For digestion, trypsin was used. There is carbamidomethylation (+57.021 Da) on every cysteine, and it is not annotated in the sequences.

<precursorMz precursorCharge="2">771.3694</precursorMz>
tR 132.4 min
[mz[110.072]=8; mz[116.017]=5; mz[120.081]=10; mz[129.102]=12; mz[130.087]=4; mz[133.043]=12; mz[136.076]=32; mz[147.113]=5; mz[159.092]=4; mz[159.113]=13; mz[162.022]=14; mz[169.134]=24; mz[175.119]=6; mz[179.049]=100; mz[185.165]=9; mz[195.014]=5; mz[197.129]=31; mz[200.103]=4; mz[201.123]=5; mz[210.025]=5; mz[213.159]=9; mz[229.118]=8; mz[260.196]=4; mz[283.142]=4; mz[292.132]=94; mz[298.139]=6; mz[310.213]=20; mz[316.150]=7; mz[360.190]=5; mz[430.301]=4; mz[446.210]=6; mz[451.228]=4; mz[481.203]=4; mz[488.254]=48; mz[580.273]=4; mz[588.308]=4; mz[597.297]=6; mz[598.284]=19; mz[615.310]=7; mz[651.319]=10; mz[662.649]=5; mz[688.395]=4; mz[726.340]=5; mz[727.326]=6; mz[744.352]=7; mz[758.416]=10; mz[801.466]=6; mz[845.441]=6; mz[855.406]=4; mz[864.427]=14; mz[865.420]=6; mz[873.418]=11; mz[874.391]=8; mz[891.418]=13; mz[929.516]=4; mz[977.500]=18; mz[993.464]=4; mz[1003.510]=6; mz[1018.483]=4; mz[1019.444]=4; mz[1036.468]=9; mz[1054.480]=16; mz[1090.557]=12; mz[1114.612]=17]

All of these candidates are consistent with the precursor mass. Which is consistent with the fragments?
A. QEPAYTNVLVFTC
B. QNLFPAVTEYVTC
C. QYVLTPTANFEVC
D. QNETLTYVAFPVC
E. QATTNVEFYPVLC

Choice E, QATTNVEFYPVLC.

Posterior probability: 0.99
Peak annotations:
- 179.049: y(1)
- 292.132: y(2)
- 488.254: y(4)
- 651.319: y(5)
- 200.103: b(2)
- 615.310: b(6)
- 744.352: b(7)
- 891.418: b(8)
- 1054.480: b(9)
- 283.142: b(3)-H2O
- 597.297: b(6)-H2O
- 598.284: b(6)-NH3
- 726.340: b(7)-H2O
- 727.326: b(7)-NH3
- 873.418: b(8)-H2O
- 874.391: b(8)-NH3
- 1036.468: b(9)-H2O
- 169.134: PV-CO internal
- 185.165: VL-CO internal
- 197.129: PV internal
- 201.123: VE-CO internal
- 213.159: VL internal
- 229.118: VE internal
- 310.213: PVL internal
- 360.190: YPV internal
- 120.081: imm F
- 133.043: imm C(cam)
- 136.076: imm Y